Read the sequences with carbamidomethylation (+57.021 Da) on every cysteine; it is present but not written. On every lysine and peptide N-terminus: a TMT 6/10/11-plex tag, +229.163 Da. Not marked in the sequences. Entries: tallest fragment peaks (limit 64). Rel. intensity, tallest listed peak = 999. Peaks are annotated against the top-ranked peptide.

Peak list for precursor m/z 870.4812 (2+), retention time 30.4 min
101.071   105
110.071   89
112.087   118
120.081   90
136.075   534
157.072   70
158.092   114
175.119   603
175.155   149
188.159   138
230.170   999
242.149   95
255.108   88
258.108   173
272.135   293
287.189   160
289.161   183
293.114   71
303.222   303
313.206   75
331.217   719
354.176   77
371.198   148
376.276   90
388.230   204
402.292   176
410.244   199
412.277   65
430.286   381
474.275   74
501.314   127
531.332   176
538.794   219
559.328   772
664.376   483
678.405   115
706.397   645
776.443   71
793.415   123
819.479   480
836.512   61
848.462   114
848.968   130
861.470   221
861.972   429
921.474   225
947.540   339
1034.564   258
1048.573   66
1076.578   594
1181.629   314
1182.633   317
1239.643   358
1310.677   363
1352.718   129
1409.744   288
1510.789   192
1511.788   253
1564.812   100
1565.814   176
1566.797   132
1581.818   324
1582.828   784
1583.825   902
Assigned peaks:
y1 +R	175.119
y2 +N	289.161
y3 +V	388.230
y4 +I	501.314
y5 +Y	664.376
y6 +E	793.415
y7 +Q	921.474
y8 +L	1034.564
y9 +F	1181.629
y10 +E	1310.677
y11 +V	1409.744
b1 +T	331.217
b2 +V	430.286
b3 +E	559.328
b4 +F	706.397
b5 +L	819.479
b6 +Q	947.540
b7 +E	1076.578
b8 +Y	1239.643
b9 +I	1352.718
y1-NH3	158.092
y2-NH3	272.135
y3-NH3	371.198
b2-H2O	412.277
a1	303.222
a2	402.292
a3	531.332
a4	678.405
p-H2O++	861.470
p-NH3++	861.972
internal-LQ	242.149
internal-QE	258.108
internal-EY	293.114
immonium Q	101.071
immonium R-NH3	112.087
immonium F	120.081
immonium Y	136.075
cleaved tag	230.170
y9 isotope	1182.633
Putative peptide: TVEFLQEYIVNR
ID confidence: very strong
Other candidates: -
Precursor error: +1.2 ppm | Share of listed intensity explained: 72% | Bonds covered: 11 of 11 | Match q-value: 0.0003 | Protein match: A-kinase anchoring protein 8 (AKAP8, A0A8V0XM32) | Residues: 480-491 | Taxon: Gallus gallus | Order taken from the database: none

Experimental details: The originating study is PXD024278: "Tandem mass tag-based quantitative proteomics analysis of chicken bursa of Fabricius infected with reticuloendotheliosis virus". Organism of origin: Gallus gallus. Sample details: strain: specific-pathogen-free chicken; material: bursa of Fabricius; fraction: 5. The proteins had been digested by trypsin. Fragmentation: HCD; instrument: Q Exactive Plus.